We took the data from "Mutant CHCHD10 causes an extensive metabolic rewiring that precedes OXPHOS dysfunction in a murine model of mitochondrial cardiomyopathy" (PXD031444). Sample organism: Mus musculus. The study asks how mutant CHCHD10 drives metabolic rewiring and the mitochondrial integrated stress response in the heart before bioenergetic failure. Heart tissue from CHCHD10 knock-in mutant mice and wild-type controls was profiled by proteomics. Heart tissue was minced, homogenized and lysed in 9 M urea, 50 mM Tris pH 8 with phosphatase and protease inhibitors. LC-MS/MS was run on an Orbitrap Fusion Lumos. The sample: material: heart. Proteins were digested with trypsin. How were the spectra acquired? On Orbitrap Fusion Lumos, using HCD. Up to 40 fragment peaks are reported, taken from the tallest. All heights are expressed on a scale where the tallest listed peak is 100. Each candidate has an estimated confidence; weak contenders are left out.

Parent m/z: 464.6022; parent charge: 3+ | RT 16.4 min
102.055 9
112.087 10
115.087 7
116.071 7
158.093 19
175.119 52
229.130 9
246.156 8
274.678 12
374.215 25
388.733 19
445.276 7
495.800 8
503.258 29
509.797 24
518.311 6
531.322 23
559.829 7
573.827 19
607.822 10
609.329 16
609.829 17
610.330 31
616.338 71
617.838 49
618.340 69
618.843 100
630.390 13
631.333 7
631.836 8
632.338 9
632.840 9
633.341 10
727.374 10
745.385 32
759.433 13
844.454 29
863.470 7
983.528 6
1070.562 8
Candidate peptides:
  [TMTpro]-SRVEIEQAR (99%)
Elemental formula: C52[13C]7H103N17[15N]2O19 | Calculated monoisotopic mass: 1390.7853 Da | Precursor mass error: -0.4 ppm | Intensity explained: 53% | Bonds covered: 7 of 8 | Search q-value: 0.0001 | Residues the ladder does not order: S1-R2
Peak annotations: 102.055 imm. E, 112.087 imm. R-NH3, 158.093 y1-NH3, 175.119 y1, 229.130 y2-NH3, 246.156 y2, 274.678 b2++, 374.215 y3, 388.733 b4++, 445.276 b5++, 503.258 y4, 509.797 b6++, 531.322 b2-NH3, 573.827 b7++, 616.338 y5, 630.390 b3-NH3, 727.374 y6-H2O, 745.385 y6, 759.433 b4-NH3, 844.454 y7, 983.528 y8-NH3